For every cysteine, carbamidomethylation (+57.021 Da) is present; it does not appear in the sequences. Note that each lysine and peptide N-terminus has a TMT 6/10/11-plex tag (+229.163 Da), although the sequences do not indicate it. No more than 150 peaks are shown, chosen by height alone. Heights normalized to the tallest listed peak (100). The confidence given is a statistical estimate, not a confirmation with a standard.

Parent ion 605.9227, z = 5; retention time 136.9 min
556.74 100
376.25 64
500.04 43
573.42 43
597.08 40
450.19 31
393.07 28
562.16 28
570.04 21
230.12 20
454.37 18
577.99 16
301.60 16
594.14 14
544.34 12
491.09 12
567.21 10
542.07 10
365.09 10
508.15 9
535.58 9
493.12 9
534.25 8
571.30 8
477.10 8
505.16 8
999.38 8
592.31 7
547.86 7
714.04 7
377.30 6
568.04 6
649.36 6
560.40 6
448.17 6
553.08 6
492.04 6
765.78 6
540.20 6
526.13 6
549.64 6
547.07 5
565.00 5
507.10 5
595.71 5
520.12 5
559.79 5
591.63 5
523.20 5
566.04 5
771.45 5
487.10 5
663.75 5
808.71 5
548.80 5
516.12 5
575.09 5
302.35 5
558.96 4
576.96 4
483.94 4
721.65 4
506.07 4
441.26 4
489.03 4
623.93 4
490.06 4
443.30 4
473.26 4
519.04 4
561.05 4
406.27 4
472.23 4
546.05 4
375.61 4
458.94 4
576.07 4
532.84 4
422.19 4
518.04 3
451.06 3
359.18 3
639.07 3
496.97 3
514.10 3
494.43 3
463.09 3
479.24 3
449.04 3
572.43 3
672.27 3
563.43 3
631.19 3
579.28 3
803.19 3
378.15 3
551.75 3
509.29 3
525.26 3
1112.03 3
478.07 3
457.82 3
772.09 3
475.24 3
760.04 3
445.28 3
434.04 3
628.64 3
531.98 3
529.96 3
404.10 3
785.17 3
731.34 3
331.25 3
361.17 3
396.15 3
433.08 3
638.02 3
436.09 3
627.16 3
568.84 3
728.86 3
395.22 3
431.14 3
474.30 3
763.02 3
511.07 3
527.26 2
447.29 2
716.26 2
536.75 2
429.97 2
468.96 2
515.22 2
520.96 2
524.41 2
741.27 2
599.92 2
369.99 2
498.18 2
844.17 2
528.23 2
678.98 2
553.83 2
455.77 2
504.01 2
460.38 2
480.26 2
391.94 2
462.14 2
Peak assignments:
m/z 376.25: y1 +K
m/z 301.60: y3++ +PE
m/z 571.30: y8++
m/z 567.21: b3 +SSY
m/z 450.19: b6++ +ATC
m/z 500.04: b7++ +V
m/z 377.30: y1 isotope
Peptide matches: {"SSYATCVLVSEENTNAIIIEPEK": 0.90}
Theoretical neutral mass: 3024.5731 Da
Precursor error: +1.3 ppm
Intensity explained: 17%
Bond coverage: 6 of 22
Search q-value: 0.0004
Neutral mass: 3024.577 Da
Stretches of unproven order: S1-Y3, A4-C6, L8-N15, A16-E20, P21-E22

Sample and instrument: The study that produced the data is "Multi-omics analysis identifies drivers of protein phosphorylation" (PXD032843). Derived from Mus musculus. Conditions of this sample: strain: Collaborative Cross strains (mixed in multiplex); material: liver; treatment: fasted 6 hours; extract: Fe-NTA phosphopeptide enrichment; multiplexed samples: male and female mice of 58 Collaborative Cross strains plus pooled reference. Digested with trypsin. Acquired with CID fragmentation. Fragment m/z values are accurate only to about 0.5.